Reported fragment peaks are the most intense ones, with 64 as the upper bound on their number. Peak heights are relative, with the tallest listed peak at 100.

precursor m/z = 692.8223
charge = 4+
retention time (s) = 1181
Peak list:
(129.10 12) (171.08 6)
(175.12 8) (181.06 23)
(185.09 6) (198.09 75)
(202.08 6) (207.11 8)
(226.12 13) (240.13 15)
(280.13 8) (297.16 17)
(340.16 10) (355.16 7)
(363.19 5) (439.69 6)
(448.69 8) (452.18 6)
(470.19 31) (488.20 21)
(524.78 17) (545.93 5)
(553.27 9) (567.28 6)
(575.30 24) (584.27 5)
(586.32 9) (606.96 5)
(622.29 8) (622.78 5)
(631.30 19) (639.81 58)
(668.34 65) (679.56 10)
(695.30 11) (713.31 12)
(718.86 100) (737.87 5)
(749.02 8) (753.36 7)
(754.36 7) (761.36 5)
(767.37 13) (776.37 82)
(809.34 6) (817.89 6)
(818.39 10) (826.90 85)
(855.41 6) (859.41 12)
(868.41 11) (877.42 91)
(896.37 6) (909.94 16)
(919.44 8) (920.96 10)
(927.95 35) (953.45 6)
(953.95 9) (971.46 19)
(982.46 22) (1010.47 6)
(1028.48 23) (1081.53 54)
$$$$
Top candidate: EKDDPQNSTTTDTGETPRIEGFSSR, near certain, 99%
Modifications: none; Molecular formula: C112H178N34O48; Calculated mass: 2767.2533 Da; Precursor mass error: +2.5 ppm; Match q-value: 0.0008
Ions assigned: 175.12 = y1+; 202.08 = int NS; 226.12 = int PQ; 240.13 = b2-H2O+; 340.16 = int PQN; 355.16 = b3-H2O+; 448.69 = b8-H2O++; 470.19 = b4-H2O+; 488.20 = b4+; 524.78 = y9++; 553.27 = y5+; 575.30 = y10++; 668.34 = y12++; 695.30 = b6-H2O+; 713.31 = b6+; 718.86 = y13++; 767.37 = y14-H2O++; 776.37 = y14++; 809.34 = b7-H2O+; 817.89 = y15-H2O++; 818.39 = y15-H2O++ M+1; 826.90 = y15++; 868.41 = y16-H2O++; 877.42 = y16++; 896.37 = b8-H2O+; 927.95 = y17++; 971.46 = y18++; 1028.48 = y19++

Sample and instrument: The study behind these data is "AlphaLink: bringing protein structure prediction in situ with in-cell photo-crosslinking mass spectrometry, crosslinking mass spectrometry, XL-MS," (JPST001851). The sample analysed here came from Escherichia coli. The sample: run type: fraction series; strain: K12; material: cells; treatment: photo-leucine labelling and in-cell UV crosslinking; dose: 0.75 mM photo-leucine; time: 22 h growth; medium: M9 minimal medium with 0.2% glucose; extract: membrane fraction, crosslinked peptides enriched by SCX and SEC; fraction: SCX20_SEC6. Digestion protease: trypsin. The mass spectrometer used for acquisition was Orbitrap Fusion Lumos.